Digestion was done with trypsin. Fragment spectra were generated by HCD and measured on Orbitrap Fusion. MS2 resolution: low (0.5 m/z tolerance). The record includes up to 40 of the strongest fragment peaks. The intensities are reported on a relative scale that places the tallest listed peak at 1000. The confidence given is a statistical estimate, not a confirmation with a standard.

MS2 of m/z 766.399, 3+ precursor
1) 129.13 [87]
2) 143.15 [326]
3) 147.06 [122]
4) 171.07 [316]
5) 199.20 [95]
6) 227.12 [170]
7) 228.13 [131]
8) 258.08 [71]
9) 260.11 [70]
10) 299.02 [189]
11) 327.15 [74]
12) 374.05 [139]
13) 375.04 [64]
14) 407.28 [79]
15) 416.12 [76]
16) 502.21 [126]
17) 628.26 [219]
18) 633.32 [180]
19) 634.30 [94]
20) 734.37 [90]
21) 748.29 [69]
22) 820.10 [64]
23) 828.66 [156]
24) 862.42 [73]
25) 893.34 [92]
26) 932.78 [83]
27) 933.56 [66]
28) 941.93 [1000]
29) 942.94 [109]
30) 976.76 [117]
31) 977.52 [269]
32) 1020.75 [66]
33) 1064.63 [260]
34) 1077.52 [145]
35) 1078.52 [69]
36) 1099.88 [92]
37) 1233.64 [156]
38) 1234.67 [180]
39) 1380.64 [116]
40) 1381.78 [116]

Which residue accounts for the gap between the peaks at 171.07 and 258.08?
For a gap of 87.01, the match is serine (S), with residue mass 87.03.

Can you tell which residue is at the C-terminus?
Lysine, K.

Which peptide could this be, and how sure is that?
* VASSAPEFQFGVTNKTPEFLK (99%)

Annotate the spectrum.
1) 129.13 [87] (y1-H2O)
2) 143.15 [326] (a2)
3) 147.06 [122] (y1)
4) 171.07 [316] (b2)
5) 199.20 [95] (?)
6) 227.12 [170] (?)
7) 228.13 [131] (?)
8) 258.08 [71] (b3)
9) 260.11 [70] (y2)
10) 299.02 [189] (?)
11) 327.15 [74] (b4-H2O)
12) 374.05 [139] (?)
13) 375.04 [64] (?)
14) 407.28 [79] (y3)
15) 416.12 [76] (b5)
16) 502.21 [126] (?)
17) 628.26 [219] (y16+++)
18) 633.32 [180] (y5)
19) 634.30 [94] (y5 13C)
20) 734.37 [90] (y6)
21) 748.29 [69] (?)
22) 820.10 [64] (?)
23) 828.66 [156] (y14++)
24) 862.42 [73] (y7)
25) 893.34 [92] (y15++)
26) 932.78 [83] (?)
27) 933.56 [66] (?)
28) 941.93 [1000] (y16++)
29) 942.94 [109] (?)
30) 976.76 [117] (y17++)
31) 977.52 [269] (?)
32) 1020.75 [66] (y18++)
33) 1064.63 [260] (?)
34) 1077.52 [145] (y9)
35) 1078.52 [69] (y9 13C)
36) 1099.88 [92] (y20++)
37) 1233.64 [156] (y11)
38) 1234.67 [180] (?)
39) 1380.64 [116] (y12)
40) 1381.78 [116] (y12 13C)

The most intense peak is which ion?
The signal at m/z 941.93 is annotated y16++: the last 16 residues (PEFQFGVTNKTPEFLK), charge 2+.

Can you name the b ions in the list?
b2, b3 and b5.

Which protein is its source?
Elongation factor 1-gamma-A (eef1g-a, P26642), residues 31 to 51 (shared; other genes: 2).

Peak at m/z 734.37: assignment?
Assignment for m/z 734.37: y6, i.e. the last 6 residues (TPEFLK), charge 1+.